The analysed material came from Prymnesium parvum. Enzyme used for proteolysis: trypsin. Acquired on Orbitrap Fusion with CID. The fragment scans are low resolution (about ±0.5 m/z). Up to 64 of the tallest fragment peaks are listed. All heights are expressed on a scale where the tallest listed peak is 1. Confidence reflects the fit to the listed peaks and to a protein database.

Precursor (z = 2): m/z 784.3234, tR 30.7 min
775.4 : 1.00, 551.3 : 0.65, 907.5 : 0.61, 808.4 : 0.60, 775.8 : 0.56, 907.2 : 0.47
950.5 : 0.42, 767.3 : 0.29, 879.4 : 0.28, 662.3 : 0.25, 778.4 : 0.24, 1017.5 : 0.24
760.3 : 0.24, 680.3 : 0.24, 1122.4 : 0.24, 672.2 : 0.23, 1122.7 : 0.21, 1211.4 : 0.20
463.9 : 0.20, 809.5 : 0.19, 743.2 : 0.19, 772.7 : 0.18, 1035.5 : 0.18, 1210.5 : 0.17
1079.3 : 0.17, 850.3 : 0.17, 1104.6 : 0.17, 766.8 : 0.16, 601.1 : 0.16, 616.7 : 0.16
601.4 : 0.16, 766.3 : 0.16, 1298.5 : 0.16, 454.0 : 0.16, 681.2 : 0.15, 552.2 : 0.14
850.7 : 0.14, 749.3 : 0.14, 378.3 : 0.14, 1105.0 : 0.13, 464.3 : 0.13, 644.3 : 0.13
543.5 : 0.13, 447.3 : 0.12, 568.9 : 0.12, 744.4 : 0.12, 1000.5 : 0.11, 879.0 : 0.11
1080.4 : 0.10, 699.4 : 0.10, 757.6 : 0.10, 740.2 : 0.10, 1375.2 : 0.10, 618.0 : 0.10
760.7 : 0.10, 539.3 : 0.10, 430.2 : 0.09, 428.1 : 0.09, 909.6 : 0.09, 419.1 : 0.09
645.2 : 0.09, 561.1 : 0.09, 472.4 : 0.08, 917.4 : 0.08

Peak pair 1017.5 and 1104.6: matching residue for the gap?
Here the gap is 87.1, a match for serine (S) with its residue mass of 87.0.

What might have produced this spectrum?
QAASMEAAQESC(+57.02)ER (firm)

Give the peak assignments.
464.3 y3 | 551.3 y4 | 680.3 y5 | 808.4 y6 | 879.4 y7 | 950.5 y8 | 1210.5 y10 | 760.3 b8 | 1017.5 b10 | 1104.6 b11 | 662.3 y5-H2O | 1000.5 b10-NH3 | 775.4 precursor-H2O 2+ | 552.2 y4 iso1 | 809.5 y6 iso1

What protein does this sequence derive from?
ubiquitinyl hydrolase 1 (AB1Y20_019635, A0AB34JUM4), residues 2205 to 2218.

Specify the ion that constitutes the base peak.
The ion observed at m/z 775.4 is precursor-H2O 2+. It represents the whole peptide after loss of water.